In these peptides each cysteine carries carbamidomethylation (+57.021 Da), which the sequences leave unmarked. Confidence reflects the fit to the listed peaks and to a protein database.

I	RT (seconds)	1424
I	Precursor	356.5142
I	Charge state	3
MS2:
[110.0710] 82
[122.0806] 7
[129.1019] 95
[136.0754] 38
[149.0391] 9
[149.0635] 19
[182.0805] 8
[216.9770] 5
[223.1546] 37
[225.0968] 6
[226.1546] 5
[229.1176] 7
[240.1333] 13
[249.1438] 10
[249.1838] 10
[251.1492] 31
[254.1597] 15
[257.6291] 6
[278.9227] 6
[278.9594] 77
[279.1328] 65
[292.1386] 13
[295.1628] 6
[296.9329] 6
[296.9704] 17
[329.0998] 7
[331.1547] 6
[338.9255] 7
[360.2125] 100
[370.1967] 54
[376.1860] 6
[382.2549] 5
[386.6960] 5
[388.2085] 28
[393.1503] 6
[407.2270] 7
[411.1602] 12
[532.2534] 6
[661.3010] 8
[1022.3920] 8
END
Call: HIHSGEKPY
Posterior probability: 99%
Monoisotopic mass: 1066.5196 Da | Explained intensity: 58% | Bonds covered: 5 of 8 | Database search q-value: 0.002 | Order not fixed by the main ion series: H1-I2, S4-E6
Peak assignments:
182.0805 y1 +Y
279.1328 y2 +P
407.2270 y3 +K
251.1492 b2 +HI
388.2085 b3 +H
661.3010 b6 +SGE
331.1547 b6++
370.1967 b3-H2O
229.1176 b4-H2O++
257.6291 b5-H2O++
223.1546 a2
360.2125 a3
225.0968 int HS
226.1546 int KP
411.1602 int HSGE
110.0710 imm H
136.0754 imm Y

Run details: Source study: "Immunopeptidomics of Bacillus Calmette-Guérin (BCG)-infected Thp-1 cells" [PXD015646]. Conditions of this sample: organism: Homo sapiens infected with Mycobacterium bovis BCG; strain: THP-1; material: macrophage-like cells (PMA-differentiated); treatment: infection with BCG-GFP; extract: HLA class I-bound peptides (W6/32 immunoprecipitation); fraction: pooled odd HPLC fractions. Note that the peptides were measured with no protease digestion. The experiment used Orbitrap Fusion Lumos as its mass spectrometer.